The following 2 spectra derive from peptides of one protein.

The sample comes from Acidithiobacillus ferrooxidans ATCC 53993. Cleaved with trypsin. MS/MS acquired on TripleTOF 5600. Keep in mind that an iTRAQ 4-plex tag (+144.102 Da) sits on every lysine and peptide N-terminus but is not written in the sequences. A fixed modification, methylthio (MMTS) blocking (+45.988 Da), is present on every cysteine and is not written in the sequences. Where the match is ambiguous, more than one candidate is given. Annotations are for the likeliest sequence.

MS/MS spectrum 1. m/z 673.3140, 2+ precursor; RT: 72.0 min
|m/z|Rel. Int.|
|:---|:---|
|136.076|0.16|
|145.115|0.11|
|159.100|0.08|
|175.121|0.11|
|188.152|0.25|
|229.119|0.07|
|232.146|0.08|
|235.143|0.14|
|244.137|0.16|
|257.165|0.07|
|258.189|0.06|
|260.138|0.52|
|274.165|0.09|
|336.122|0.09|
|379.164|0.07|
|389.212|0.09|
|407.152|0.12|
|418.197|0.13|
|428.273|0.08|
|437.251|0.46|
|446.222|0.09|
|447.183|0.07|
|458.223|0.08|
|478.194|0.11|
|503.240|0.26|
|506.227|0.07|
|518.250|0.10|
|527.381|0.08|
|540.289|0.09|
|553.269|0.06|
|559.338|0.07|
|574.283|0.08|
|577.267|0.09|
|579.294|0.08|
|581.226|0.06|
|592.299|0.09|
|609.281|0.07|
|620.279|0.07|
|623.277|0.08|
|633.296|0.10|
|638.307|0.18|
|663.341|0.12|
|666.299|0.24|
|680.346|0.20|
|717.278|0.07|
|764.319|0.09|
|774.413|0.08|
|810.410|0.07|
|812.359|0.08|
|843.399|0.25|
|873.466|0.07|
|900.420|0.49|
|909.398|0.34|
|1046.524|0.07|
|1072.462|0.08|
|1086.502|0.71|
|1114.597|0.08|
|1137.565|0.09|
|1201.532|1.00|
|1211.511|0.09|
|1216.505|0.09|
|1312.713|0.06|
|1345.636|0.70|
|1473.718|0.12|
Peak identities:
175.121: y1 +R
437.251: y3 +YV
680.346: y6 +AGD
843.399: y7 +Y
900.420: y8 +G
1086.502: y9 +W
260.138: b1 +D
446.222: b2 +W
503.240: b3 +G
666.299: b4 +Y
909.398: b7 +AGD
1072.462: b8 +Y
257.165: y2-NH3
232.146: a1
638.307: a4
1345.636: precursor
336.122: GDY internal
136.076: immonium Y
Peptide: DWGYAGDYVR (0.99)

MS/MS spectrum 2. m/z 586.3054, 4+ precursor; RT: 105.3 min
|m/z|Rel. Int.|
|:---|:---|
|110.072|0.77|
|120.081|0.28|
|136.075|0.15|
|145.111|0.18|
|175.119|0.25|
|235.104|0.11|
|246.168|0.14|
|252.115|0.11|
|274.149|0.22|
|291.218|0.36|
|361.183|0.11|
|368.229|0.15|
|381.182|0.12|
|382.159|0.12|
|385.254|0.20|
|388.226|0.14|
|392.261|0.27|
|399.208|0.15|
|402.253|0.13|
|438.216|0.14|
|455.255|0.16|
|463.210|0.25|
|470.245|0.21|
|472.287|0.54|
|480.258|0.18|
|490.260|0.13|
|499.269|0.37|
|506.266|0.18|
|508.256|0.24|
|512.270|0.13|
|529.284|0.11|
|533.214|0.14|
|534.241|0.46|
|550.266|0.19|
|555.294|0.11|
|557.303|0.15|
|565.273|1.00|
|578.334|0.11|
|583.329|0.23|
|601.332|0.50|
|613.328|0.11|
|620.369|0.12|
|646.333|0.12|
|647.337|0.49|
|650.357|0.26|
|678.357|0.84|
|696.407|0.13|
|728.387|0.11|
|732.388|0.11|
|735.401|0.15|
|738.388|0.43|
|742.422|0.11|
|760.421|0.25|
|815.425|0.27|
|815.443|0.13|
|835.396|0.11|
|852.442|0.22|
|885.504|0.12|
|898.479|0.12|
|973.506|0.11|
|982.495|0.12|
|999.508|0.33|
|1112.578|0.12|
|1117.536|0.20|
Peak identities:
175.119: y1 +R
385.254: y3 +PL
472.287: y4 +S
601.332: y5 +E
738.388: y6 +H
852.442: y7 +N
999.508: y8 +F
1112.578: y9 +L
613.328: y10^2 +I
274.149: b1 +E
361.183: b2 +S
508.256: b3 +F
565.273: b4 +G
678.357: b5 +L
815.425: b6 +H
1117.536: b10
368.229: y3-NH3
455.255: y4-NH3
583.329: y5-H2O
835.396: y7-NH3
982.495: y18-H2O^2
399.208: b6-H2O^2
550.266: b10-H2O^2
480.258: a3
110.072: immonium H
120.081: immonium F
Peptide: ESFGLHASSGILFNHESPLR (0.99)

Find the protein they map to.
GDP-mannose 4,6-dehydratase (gmd, A0A2W1KM14).

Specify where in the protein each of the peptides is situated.
ESFGLHASSGILFNHESPLR (166-185), DWGYAGDYVR (219-228).

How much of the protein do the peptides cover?
30 of the 343 residues, or 9%.